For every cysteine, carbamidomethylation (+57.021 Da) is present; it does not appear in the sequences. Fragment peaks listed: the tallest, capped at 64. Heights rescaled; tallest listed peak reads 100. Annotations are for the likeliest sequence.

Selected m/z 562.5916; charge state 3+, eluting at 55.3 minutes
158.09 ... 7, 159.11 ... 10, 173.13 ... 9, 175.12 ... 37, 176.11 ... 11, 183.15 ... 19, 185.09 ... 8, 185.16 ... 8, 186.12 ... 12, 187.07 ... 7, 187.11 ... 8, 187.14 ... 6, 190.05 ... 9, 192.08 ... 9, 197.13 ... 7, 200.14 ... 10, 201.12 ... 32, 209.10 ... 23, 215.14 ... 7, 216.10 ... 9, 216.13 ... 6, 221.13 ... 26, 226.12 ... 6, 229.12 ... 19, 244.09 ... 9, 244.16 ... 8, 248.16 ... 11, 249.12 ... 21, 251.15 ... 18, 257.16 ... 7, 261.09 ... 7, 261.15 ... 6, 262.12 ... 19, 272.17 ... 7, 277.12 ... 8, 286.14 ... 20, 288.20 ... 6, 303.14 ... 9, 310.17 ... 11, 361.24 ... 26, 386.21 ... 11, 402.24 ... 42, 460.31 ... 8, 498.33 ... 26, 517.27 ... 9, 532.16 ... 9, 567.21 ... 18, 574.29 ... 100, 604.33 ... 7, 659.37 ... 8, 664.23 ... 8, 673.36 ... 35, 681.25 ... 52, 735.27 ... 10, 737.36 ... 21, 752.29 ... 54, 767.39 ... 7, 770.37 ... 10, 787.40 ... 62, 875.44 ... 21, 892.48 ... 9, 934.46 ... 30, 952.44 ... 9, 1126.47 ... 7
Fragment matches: y1-NH3 158.09, y1 175.12, b2 209.10, int. EN-CO 216.10, int. EN 244.09, y2-NH3 257.16, int. FN 262.12, y3 402.24, y4 517.27, b5 567.21, y5 574.29, b6-NH3 664.23, y6 673.36, b6 681.25, b7-NH3 735.27, b7 752.29, y7-NH3 770.37, y7 787.40, y8 934.46
Assignment: AHDENNAFNVGDQVR (0.99)
Modified residues: none
Molecular formula: C69H104N24O26
Precursor mass error: -1.4 ppm
Share of listed intensity explained: 51%
Bonds covered: 10 of 14
Neutral mass: 1684.753 Da

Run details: Protein cleavage by trypsin. Acquisition was done on Q Exactive.